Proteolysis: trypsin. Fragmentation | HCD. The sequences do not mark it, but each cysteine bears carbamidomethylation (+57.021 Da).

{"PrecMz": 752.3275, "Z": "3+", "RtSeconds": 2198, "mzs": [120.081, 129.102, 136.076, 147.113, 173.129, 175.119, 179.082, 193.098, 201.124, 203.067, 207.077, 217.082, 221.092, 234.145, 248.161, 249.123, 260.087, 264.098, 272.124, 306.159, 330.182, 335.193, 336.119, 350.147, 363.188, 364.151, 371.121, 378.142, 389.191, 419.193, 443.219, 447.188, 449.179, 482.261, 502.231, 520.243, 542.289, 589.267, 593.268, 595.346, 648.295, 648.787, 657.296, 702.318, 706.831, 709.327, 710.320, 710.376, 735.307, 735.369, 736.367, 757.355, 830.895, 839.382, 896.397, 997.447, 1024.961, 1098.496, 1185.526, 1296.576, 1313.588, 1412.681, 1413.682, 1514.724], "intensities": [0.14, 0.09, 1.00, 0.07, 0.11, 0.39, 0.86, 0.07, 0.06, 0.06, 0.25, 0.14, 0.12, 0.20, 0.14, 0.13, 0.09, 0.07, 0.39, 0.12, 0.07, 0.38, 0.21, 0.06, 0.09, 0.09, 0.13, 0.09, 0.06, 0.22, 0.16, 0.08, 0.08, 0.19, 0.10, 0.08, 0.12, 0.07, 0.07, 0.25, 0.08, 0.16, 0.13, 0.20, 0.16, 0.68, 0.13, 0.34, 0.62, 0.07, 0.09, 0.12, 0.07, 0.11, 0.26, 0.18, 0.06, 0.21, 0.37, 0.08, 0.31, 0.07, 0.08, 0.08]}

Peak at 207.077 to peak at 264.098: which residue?
The match is glycine (G): gap 57.021, residue mass 57.021.

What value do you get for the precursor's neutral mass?
2253.961 Da [(m/z − 1.00728) × 3].

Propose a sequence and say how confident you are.
1. [Carbamyl]-YGDSEFTVQSTTGHCVHMR 99%

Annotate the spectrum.
120.081: imm(F)
136.076: imm(Y)
173.129: internal-TV-CO
175.119: y1
179.082: a1
201.124: internal-TV
203.067: internal-DS
207.077: b1
217.082: internal-SE
249.123: internal-FT
260.087: internal-GDS
264.098: b2
306.159: y2
364.151: internal-SEF
443.219: y3
542.289: y4
593.268: y10++
648.295: y11-H2O++
648.787: y11-NH3++
657.296: y11++
702.318: y5
706.831: y12++
757.355: y13++
830.895: y14++
839.382: y6
896.397: y7
997.447: y8
1098.496: y9
1185.526: y10
1313.588: y11

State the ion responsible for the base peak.
m/z 136.076: imm(Y), the immonium ion of tyrosine.

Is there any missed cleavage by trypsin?
Zero.